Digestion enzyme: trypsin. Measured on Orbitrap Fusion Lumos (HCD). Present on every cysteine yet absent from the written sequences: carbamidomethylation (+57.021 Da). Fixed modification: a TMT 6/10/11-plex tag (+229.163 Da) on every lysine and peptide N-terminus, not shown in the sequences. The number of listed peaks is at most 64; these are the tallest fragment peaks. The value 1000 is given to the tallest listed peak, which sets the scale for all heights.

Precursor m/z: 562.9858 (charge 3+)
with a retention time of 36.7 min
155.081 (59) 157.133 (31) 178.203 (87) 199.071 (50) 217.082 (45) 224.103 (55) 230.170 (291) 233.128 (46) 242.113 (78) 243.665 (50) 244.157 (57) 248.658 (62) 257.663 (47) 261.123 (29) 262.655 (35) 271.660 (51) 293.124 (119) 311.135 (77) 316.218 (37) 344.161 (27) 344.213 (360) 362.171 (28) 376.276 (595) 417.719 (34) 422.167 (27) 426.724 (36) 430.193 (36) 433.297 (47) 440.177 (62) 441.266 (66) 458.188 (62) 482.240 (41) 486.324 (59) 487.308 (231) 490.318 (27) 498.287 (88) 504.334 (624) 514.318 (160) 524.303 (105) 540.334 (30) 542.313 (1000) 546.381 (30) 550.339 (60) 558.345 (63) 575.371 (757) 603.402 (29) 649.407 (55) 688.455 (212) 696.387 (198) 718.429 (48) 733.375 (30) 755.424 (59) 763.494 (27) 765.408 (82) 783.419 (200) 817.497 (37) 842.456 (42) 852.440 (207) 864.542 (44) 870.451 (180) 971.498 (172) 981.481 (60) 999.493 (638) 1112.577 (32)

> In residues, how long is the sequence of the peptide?
It has 12 residues.

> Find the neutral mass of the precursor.
M = (m/z − 1.00728) × 3 = 1685.936 Da.

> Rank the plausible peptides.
{"NPTPGSSELAQK": "99%"}

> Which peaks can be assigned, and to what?
b3	542.313
y3	575.371
b8	999.493
y2	504.334
y1	376.276
b1	344.213
intact tag	230.170
y2-NH3	487.308
y4	688.455
b7-H2O	852.440
b6	783.419
b5	696.387
b7	870.451
a8	971.498
a3	514.318
b3-H2O	524.303
b6-H2O	765.408
int(PGS)	242.113
b2	441.266
y3-NH3	558.345
int(PGSSE)	458.188
b8-H2O	981.481
y2-H2O	486.324
a6	755.424
int(PG)	155.081
y2-NH3(2+)	244.157
int(PGS-H2O)	224.103
int(SE-H2O)	199.071
int(SE)	217.082
a7	842.456
y5	817.497
a1	316.218
b9	1112.577

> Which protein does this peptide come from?
Arylacetamide deacetylase (Aadac, Q99PG0), residues 298 to 309.

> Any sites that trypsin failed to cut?
No, none.

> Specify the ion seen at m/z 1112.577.
That peak, m/z 1112.577, is b9: the first 9 residues (NPTPGSSEL), charge 1+.